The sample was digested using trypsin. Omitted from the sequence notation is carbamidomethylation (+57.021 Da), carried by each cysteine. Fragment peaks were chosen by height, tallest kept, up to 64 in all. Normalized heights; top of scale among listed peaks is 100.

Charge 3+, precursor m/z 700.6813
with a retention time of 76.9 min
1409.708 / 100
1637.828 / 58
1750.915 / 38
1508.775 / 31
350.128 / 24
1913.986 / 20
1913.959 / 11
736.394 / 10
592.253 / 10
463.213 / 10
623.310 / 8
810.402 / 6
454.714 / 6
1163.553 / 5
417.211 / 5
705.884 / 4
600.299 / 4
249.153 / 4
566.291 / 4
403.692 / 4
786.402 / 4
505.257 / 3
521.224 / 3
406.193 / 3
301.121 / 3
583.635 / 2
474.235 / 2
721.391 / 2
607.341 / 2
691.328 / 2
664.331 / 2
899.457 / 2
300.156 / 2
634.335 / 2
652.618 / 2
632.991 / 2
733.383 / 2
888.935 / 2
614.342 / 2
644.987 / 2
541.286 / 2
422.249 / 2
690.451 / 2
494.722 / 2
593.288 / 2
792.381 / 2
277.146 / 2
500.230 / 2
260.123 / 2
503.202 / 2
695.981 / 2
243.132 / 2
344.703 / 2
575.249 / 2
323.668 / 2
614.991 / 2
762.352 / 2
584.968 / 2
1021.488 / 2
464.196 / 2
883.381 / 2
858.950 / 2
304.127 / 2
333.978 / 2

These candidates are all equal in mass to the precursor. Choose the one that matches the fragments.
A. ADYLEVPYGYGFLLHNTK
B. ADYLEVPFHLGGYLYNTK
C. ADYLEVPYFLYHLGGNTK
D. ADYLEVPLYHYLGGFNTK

D, which is ADYLEVPLYHYLGGFNTK. The matched b and y ions number 9 for A, 9 for B, 9 for C and 14 for D.

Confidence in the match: 0.99
Ion assignments:
mz,ion
243.132,internal LE
350.128,b3
406.193,internal YLE
463.213,b4
521.224,internal DYLE
566.291,y5
592.253,b5
600.299,y10++
623.310,y6
691.328,b6
736.394,y7
810.402,y14-H2O++
899.457,y8
1409.708,y12
1508.775,y13
1637.828,y14
1750.915,y15
1913.986,y16